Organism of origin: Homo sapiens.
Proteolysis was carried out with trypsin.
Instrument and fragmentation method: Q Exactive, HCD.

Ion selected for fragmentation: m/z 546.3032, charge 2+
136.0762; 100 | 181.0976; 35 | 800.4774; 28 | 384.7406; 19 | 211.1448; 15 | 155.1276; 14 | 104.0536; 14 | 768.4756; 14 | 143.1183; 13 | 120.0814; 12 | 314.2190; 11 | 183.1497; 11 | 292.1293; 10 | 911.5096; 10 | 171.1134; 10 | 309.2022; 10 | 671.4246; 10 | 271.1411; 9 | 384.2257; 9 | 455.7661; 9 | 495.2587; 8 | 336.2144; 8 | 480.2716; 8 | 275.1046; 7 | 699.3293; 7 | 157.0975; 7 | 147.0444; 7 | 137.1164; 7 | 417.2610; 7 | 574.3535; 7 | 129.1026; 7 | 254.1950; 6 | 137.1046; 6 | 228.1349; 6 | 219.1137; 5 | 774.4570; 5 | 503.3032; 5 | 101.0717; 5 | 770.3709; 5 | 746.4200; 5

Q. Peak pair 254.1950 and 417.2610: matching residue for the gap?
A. The match is tyrosine (Y): gap 163.0660, residue mass 163.0633.

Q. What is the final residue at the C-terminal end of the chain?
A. K = lysine.

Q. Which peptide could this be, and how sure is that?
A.
1) YQGVNLYVK(+8.01) (0.99)

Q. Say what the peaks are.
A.
m/z 101.0717: imm Q
m/z 136.0762: imm Y
m/z 137.1164: y1-H2O
m/z 155.1276: y1
m/z 254.1950: y2
m/z 271.1411: internal GVN
m/z 275.1046: b2-NH3
m/z 292.1293: b2
m/z 384.2257: internal GVNL
m/z 417.2610: y3
m/z 800.4774: y7
m/z 911.5096: y8-NH3

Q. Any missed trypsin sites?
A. None present.

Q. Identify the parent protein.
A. Polyadenylate-binding protein 1 (PABPC1, P11940), residues 291 to 299 (not unique: other genes encoding it, 1).